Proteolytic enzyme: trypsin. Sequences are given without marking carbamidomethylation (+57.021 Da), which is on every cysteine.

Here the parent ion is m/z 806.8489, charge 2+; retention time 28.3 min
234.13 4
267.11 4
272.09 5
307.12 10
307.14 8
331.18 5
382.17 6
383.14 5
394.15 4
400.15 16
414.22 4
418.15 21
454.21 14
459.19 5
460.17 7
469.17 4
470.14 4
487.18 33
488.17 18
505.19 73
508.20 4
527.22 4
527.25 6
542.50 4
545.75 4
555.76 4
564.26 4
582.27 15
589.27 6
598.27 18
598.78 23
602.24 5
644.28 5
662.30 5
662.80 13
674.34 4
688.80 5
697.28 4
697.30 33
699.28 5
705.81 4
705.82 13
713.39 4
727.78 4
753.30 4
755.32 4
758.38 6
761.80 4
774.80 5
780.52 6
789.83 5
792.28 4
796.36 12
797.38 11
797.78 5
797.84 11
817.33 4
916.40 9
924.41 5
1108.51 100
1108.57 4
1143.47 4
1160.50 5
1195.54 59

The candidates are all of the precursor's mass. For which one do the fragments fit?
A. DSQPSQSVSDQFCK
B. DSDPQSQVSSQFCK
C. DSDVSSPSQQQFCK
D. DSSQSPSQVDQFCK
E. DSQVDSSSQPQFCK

DSSQSPSQVDQFCK, option D. Matching the b and y ions to the spectrum gives 6 for A, 4 for B, 5 for C, 16 for D and 4 for E.

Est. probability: 99%
Ions assigned:
mz,ion
272.09,b3-H2O
307.14,y2
400.15,b4-H2O
418.15,b4
454.21,y3
487.18,b5-H2O
488.17,b5-NH3
505.19,b5
545.75,y9-H2O++
564.26,y4-H2O
582.27,y4
589.27,y10-H2O++
598.27,y10++
598.78,y10++ iso1
602.24,b6
662.30,y11++
697.30,y5
705.82,y12++
796.36,y6
797.84,prec-H2O++
817.33,b8
916.40,b9
924.41,y7
1108.51,y9
1195.54,y10